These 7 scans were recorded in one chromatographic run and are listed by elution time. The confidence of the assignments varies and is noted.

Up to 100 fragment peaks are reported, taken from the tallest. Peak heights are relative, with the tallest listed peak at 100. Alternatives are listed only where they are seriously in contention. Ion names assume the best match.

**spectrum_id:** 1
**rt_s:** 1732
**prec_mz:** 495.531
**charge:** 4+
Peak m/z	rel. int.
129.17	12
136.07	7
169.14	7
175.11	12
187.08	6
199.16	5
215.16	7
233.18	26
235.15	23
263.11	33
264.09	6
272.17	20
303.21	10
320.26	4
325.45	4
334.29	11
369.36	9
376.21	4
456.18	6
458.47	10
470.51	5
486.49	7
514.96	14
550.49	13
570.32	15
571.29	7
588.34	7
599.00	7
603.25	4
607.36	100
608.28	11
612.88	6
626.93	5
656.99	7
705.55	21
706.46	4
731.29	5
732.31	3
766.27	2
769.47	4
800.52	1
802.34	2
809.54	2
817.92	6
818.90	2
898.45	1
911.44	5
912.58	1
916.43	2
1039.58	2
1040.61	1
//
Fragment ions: y1 (175.11) | y2 (303.21) | y7^2 (458.47) | y8^2 (514.96) | y9^2 (550.49) | y10^2 (607.36) | y11^2 (656.99) | y12^2 (705.55) | y13^2 (769.47) | y14^2 (817.92) | y16^3 (626.93) | b5 (570.32) | b6^2 (334.29) | b7 (766.27) | b2-18 (199.16) | b5 iso1 (571.29)
Sequence: TDKPQPVNALLK[Acetyl]EAEKR
P(correct): 65%
Alternative assignments: TDKPQPVNALLKEAEK[Acetyl]R (15%)
Positional isomers that this scan does not fully resolve.

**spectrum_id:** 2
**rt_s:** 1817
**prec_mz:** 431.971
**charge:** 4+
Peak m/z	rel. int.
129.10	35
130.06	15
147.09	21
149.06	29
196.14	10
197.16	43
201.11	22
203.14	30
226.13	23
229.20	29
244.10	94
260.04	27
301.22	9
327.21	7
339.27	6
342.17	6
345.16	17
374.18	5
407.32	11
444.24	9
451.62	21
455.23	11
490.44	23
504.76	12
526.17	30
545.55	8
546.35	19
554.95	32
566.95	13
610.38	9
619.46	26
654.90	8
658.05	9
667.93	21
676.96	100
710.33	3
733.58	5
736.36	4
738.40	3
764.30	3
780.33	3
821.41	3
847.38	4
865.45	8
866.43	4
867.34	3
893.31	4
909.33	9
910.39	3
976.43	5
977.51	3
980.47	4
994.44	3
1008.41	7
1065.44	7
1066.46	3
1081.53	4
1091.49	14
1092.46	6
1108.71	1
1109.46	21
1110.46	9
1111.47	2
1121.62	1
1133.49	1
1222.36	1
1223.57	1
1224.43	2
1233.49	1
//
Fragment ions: y1 (147.09) | y2 (244.10) | y3 (345.16) | y4 (444.24) | y6 (710.33) | y8^2 (490.44) | y9 (1108.71) | y9^2 (554.95) | y10^2 (619.46) | y11^2 (676.96) | y11^3 (451.62) | y12^2 (733.58) | b2 (260.04) | y1-18 (129.10) | y2-18 (226.13) | y9-17 (1091.49) | y10-18^2 (610.38) | y11-18^2 (667.93) | y9-17 iso1 (1092.46)
Sequence: MQLN[Deamidated]EELRHEVTPK
P(correct): 85%

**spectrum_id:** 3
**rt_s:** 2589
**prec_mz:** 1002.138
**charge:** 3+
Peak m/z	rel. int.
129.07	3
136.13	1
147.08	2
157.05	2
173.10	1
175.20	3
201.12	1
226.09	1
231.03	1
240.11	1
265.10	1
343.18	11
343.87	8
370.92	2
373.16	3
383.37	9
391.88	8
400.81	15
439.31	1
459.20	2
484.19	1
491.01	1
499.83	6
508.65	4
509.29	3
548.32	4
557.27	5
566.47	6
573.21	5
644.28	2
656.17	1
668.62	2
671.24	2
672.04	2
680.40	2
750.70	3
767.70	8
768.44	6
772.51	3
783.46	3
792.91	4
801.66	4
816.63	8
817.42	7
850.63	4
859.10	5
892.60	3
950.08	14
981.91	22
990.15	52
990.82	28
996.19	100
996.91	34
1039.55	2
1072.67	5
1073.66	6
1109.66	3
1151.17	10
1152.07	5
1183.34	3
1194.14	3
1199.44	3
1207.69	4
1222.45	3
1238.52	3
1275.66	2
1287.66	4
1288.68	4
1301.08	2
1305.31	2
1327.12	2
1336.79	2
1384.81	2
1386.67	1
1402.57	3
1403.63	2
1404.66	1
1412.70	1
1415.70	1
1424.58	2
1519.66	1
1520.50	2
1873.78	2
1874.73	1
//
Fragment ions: y1 (175.20) | y3 (373.16) | y5^2 (343.18) | y6^2 (400.81) | y9^2 (566.47) | y13^2 (801.66) | y14^2 (859.10) | y16^2 (990.15) | b5 (573.21) | b11 (1288.68) | b16 (1873.78) | b21^2 (1238.52) | y1-18 (157.05) | y6-17 (783.46) | y16-17^2 (981.91) | y20-18^2 (1207.69) | prec-18^3 (996.19) | b16 iso1 (1874.73)
Sequence: TERGEPQIN[Deamidated]FDDIELDDTDDRRPTR
P(correct): 40%
Alternative assignments: TERGEPQINFDDIELDDTDDRRPTR picked at isotope +1 (35%); TERGEPQ[Deamidated]INFDDIELDDTDDRRPTR (5%); TER[Deamidated]GEPQINFDDIELDDTDDRRPTR (5%)

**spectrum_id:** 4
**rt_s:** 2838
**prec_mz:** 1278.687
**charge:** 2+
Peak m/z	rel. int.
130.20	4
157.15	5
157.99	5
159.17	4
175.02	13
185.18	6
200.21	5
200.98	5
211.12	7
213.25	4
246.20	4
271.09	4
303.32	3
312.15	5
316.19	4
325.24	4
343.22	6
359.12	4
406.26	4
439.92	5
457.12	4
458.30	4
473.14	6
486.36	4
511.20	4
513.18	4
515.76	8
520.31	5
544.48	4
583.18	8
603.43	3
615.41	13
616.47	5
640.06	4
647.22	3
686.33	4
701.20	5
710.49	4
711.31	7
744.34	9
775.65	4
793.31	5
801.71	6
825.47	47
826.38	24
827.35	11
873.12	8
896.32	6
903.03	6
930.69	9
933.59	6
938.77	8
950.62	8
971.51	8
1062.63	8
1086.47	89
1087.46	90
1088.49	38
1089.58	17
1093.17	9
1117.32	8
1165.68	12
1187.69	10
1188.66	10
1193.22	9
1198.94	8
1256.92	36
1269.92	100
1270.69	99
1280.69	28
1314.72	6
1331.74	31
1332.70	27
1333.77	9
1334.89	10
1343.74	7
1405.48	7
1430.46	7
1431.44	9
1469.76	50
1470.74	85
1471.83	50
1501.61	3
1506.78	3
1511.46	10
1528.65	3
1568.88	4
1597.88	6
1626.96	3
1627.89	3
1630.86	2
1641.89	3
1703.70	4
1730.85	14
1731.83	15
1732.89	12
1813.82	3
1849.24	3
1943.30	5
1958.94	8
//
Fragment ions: y1 (175.02) | y4 (473.14) | y6 (615.41) | y7 (744.34) | y11 (1086.47) | y13 (1314.72) | y15 (1528.65) | y17 (1730.85) | b5 (583.18) | b6 (711.31) | b7 (826.38) | b13 (1470.74) | b15 (1626.96) | b18^2 (971.51) | y1-17 (157.99) | prec-18^2 (1269.92) | y6 iso1 (616.47) | b7 iso1 (827.35) | b13 iso1 (1471.83) | b15 iso1 (1627.89) | y17 iso1 (1731.83)
Sequence: RVVIN[Deamidated]KDTTTIIDGVGEEAAIQGR
P(correct): 85%

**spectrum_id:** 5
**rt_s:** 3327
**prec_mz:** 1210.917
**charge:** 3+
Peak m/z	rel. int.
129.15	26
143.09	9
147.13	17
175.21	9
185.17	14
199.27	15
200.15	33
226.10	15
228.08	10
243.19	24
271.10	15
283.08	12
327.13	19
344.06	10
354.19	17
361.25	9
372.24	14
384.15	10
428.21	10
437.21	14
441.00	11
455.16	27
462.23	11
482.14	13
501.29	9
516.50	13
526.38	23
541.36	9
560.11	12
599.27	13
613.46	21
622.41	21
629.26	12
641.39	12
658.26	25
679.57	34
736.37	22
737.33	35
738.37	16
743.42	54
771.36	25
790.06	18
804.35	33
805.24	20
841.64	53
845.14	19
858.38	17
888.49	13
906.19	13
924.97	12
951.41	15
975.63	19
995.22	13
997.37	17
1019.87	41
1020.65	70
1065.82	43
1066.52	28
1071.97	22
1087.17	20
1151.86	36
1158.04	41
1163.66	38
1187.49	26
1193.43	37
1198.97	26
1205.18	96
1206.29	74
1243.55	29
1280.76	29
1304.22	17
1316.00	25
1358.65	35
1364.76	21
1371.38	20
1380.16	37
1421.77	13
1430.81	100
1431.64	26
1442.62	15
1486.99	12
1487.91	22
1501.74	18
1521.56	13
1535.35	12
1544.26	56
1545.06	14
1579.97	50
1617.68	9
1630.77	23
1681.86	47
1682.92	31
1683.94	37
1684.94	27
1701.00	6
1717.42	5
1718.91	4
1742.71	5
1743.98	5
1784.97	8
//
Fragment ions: y1 (147.13) | y6 (743.42) | y7 (858.38) | y11 (1243.55) | y11^2 (622.41) | y12 (1358.65) | y13^2 (737.33) | y23^2 (1280.76) | y24^2 (1316.00) | y25^2 (1380.16) | y26^2 (1430.81) | y28^2 (1544.26) | y29^2 (1579.97) | y30^2 (1630.77) | y33^3 (1163.66) | y34^3 (1187.49) | b2 (143.09) | b3 (200.15) | b4 (271.10) | b5 (372.24) | b8 (658.26) | b9 (771.36) | b34^2 (1742.71) | y1-18 (129.15) | y26-18^2 (1421.77) | y28-18^2 (1535.35) | b5-18 (354.19) | b6-18 (455.16) | a17 (1701.00) | y2-17 or a4 (243.19) | prec-18^3 (1205.18)
Sequence: AAGATTANITQAIEQMRGGESVN[Deamidated]DQGAEDQRQALK
P(correct): 85%
Alternative assignments: AAGATTANITQAIEQ[Deamidated]MRGGESVNDQGAEDQRQALK (10%)
Positional isomers that this scan does not fully resolve.

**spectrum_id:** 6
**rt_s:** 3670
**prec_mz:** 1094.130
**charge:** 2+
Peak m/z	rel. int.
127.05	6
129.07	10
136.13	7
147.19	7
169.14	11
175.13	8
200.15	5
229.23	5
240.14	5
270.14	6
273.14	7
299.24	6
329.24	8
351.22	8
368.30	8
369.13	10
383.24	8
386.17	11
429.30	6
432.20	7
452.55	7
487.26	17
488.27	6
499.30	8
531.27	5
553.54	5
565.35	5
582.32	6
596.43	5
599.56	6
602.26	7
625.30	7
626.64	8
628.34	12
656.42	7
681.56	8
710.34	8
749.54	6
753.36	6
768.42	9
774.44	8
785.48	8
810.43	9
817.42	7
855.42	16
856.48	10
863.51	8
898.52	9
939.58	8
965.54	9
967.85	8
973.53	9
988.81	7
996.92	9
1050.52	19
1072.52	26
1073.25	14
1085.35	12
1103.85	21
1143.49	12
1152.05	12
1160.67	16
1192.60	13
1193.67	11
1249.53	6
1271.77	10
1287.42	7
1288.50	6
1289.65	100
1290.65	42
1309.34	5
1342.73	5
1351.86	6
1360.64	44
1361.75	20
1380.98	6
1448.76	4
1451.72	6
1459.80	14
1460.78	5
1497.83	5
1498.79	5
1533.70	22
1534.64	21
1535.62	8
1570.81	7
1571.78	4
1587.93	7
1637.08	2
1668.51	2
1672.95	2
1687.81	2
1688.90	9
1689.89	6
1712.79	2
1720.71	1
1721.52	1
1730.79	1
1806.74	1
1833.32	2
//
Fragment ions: y1 (147.19) | y4 (432.20) | y5 (531.27) | y9 (939.58) | y12 (1192.60) | y13 (1289.65) | y14 (1360.64) | y15 (1459.80) | y16 (1587.93) | y17 (1688.90) | b2 (273.14) | b3 (386.17) | b4 (499.30) | b8 (898.52) | y1-18 (129.07) | y2-18 (200.15) | y3-18 (299.24) | y14-18 (1342.73) | y16-17 (1570.81) | y16-18^2 (785.48) | b3-18 (368.30) | b3-17 (369.13) | b5-18 (582.32) | b6-18 (710.34) | b7-17 (810.43) | prec-18^2 (1085.35) | y12 iso1 (1193.67) | y13 iso1 (1290.65) | y14 iso1 (1361.75) | y15 iso1 (1460.78) | y16-17 iso1 (1571.78) | y17 iso1 (1689.89)
Sequence: K[Carbamyl]TLLTQVAPPGVTAHVVDVAK
P(correct): 90%

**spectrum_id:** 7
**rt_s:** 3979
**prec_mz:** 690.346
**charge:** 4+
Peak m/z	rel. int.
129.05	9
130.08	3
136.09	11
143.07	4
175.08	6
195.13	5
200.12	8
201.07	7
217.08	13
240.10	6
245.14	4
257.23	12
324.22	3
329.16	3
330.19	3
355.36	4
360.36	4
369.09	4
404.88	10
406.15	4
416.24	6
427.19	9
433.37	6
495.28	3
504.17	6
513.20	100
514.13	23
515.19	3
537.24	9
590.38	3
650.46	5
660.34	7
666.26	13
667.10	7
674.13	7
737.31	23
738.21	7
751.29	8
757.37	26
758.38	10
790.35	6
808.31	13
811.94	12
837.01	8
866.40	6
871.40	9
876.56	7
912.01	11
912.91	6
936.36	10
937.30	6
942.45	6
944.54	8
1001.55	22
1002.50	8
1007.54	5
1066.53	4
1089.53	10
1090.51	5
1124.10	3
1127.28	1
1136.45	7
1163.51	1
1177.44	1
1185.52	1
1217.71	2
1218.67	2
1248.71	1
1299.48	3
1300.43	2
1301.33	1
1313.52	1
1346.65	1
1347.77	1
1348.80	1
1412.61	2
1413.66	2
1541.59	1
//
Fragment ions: none
Sequence: not identified

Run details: Proteins were digested with trypsin. Note that the data were acquired on Orbitrap Fusion with HCD fragmentation. The fragment scans are low resolution (about ±0.5 m/z).